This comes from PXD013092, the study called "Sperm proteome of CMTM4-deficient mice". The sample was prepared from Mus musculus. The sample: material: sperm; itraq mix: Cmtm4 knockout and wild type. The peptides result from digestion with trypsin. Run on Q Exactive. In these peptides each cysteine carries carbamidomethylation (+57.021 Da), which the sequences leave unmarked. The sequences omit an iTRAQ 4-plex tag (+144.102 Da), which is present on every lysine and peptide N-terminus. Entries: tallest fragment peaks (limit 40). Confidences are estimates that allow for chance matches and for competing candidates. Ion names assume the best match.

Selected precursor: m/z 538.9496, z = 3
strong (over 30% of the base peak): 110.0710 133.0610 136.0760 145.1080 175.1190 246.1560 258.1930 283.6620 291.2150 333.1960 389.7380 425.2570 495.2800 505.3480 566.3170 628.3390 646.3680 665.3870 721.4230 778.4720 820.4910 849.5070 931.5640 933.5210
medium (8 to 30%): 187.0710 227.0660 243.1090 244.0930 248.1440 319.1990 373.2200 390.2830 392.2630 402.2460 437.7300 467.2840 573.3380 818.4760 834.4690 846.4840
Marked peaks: 110.0710 [immonium H] | 133.0610 [y1] | 136.0760 [immonium Y] | 145.1080 [cleaved tag] | 187.0710 [internal GE] | 243.1090 [y2-H2O] | 244.0930 [y2-NH3] | 248.1440 [b3 2+] | 283.6620 [b4 2+] | 333.1960 [b5 2+] | 389.7380 [b6 2+] | 425.2570 [b7 2+] | 467.2840 [a3] | 495.2800 [b3] | 566.3170 [b4] | 665.3870 [b5] | 778.4720 [b6] | 849.5070 [b7]
ID: VNHAVLAVGYGEQN [probable]
PTMs: only the fixed ones | Monoisotopic mass: 1613.8284 Da | Error: -0.9 ppm | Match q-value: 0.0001 | Protein match: Pro-cathepsin H (Ctsh, P49935) | Location: 277-290 | Species: Mus musculus | Precursor neutral mass: 1613.827 Da | Termini: one end was not made by the enzyme | Order taken from the database: V1-H3, V8-Q13